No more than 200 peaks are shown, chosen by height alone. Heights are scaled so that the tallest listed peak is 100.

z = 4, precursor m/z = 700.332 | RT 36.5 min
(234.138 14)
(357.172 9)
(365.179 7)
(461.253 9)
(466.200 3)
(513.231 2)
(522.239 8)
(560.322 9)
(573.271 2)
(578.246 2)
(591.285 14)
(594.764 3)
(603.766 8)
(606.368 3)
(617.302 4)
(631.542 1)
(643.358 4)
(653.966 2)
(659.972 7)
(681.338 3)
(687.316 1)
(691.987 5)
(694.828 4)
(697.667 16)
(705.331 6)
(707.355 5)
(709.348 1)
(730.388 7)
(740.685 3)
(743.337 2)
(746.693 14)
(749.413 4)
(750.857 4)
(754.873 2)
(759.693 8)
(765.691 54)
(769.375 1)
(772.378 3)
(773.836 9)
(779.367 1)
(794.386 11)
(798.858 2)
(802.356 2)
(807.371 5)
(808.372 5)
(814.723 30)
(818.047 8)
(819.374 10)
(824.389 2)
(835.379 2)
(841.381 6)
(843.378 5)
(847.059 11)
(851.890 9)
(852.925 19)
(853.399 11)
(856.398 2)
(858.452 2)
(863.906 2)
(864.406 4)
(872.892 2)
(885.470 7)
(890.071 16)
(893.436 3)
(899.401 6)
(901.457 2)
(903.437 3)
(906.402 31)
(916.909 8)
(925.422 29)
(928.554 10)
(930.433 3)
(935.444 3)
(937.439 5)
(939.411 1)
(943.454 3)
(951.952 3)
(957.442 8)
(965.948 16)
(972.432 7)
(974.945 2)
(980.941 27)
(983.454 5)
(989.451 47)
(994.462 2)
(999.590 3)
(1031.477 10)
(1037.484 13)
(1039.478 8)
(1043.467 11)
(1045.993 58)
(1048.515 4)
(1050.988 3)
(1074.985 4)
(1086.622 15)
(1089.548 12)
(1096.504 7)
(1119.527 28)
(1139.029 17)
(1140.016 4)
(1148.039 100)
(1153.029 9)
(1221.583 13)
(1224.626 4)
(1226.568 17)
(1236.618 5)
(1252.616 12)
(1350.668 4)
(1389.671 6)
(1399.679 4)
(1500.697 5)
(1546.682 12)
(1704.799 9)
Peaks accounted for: 591.285 y5 | 705.331 y6 +N | 819.374 y7 +N | 906.402 y8 +S | 1043.467 y9 +H | 522.239 y9²⁺ | 603.766 y10²⁺ +Y | 1546.682 y14 | 773.836 y14²⁺ | 851.890 y15²⁺ +R | 925.422 y16²⁺ +F | 989.451 y17²⁺ +Q | 659.972 y17³⁺ | 1045.993 y18²⁺ +I | 697.667 y18³⁺ | 1119.527 y19²⁺ +F | 746.693 y19³⁺ | 1148.039 y20²⁺ +G | 765.691 y20³⁺ | 1221.583 y21²⁺ +F | 814.723 y21³⁺ | 357.172 b3 +LEN | 1153.029 b20²⁺ | 573.271 y5-H2O | 687.316 y6-H2O | 802.356 y7-NH3 | 513.231 y9-H2O²⁺ | 594.764 y10-H2O²⁺ | 843.378 y15-NH3²⁺ | 916.909 y16-NH3²⁺ | 980.941 y17-NH3²⁺ | 1037.484 y18-NH3²⁺ | 1139.029 y20-H2O²⁺
ID: LENFGFIQFRPGGEYHSNNPEMSK (prob. 0.99)
Monoisotopic mass: 2797.2918 Da | Matched intensity: 58% | Cleavages seen: 15 of 23 | Residues the ladder does not order: L1-N3, P11-E14, E21-K24

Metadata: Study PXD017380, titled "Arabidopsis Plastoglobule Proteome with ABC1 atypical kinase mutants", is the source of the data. Source organism: Arabidopsis thaliana. Sample details: strain: Col-0; time: 2.5 weeks growth; medium: soil, 16 hour photoperiod. The proteins were cleaved with trypsin. The mass spectrometer was Q Exactive.